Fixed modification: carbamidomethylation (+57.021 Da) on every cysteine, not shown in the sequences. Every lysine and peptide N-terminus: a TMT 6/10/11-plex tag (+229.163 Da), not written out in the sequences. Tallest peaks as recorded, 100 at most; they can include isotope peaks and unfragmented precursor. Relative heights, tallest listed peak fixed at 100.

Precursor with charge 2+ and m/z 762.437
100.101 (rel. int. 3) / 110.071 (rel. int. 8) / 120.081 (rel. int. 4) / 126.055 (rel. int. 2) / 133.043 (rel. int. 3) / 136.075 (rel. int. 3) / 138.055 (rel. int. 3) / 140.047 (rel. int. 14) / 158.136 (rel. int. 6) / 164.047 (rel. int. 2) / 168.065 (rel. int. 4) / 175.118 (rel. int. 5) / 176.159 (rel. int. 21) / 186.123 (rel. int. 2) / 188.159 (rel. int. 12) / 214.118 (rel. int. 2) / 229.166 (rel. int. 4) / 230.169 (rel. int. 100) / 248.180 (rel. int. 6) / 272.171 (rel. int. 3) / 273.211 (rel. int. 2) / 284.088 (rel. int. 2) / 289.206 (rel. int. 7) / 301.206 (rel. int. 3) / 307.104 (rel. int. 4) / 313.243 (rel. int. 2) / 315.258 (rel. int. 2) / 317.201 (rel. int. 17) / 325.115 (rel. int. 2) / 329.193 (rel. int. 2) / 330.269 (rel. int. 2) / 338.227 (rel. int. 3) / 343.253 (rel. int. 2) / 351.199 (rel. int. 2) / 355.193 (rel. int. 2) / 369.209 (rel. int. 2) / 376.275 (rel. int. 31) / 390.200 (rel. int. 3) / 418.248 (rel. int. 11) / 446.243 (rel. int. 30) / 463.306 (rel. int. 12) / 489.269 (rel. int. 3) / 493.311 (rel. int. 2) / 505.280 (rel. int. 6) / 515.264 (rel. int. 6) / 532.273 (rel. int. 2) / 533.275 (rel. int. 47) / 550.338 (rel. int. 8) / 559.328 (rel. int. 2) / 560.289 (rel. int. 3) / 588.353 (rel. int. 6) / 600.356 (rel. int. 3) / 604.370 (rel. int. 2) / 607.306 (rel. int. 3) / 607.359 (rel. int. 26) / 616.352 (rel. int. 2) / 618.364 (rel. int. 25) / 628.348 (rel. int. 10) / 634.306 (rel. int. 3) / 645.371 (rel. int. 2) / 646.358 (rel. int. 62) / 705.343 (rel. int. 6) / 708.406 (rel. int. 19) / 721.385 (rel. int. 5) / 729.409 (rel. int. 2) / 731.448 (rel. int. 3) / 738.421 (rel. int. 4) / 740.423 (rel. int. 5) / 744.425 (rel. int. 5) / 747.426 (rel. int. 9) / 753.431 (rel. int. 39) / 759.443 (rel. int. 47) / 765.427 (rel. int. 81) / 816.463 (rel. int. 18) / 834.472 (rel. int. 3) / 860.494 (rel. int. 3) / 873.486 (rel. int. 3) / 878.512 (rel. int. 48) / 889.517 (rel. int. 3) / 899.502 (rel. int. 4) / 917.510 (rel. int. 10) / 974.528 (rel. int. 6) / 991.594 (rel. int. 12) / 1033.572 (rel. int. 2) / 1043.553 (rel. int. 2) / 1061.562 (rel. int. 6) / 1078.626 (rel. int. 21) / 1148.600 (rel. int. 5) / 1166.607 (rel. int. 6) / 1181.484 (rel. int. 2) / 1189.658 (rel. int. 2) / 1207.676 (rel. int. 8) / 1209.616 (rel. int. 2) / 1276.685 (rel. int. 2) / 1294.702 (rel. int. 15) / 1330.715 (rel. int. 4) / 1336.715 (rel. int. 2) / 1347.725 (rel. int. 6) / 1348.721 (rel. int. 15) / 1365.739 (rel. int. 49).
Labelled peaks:
y1 +K: 376.275
y2 +S: 463.306
y3 +S: 550.338
y4 +G: 607.359
y5 +T: 708.406
y6 +G: 765.427
y7 +I: 878.512
y8 +I: 991.594
y9 +S: 1078.626
y10 +E: 1207.676
b1 +S: 317.201
b2 +E: 446.243
b3 +S: 533.275
b4 +I: 646.358
b5 +I: 759.443
b6 +G: 816.463
b7 +T: 917.510
b8 +G: 974.528
b9 +S: 1061.562
b10 +S: 1148.600
y7-H2O: 860.494
y10-H2O: 1189.658
b3-H2O: 515.264
b4-H2O: 628.348
b7-H2O: 899.502
b9-H2O: 1043.553
a1: 289.206
a2: 418.248
a3: 505.280
a4: 618.364
a5: 731.448
a7: 889.517
a9: 1033.572
precursor-H2O^2: 753.431
tag ion: 230.169
Putative IDs: {"SESIIGTGSSK": 0.99}
Molecular formula: C59[13C]8H116N14[15N]2O23
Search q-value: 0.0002
Protein match: Uncharacterized protein (NEMVEDRAFT_v1g190388, A7SJC7)
Protein positions: 142-152
Neutral mass: 1522.859 Da
Residues whose order the peaks leave open: none

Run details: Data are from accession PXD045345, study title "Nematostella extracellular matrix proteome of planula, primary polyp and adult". Taxon: Nematostella vectensis. Sample details: material: decellularized mesoglea (extracellular matrix). Digest: trypsin. Instrument: Q Exactive.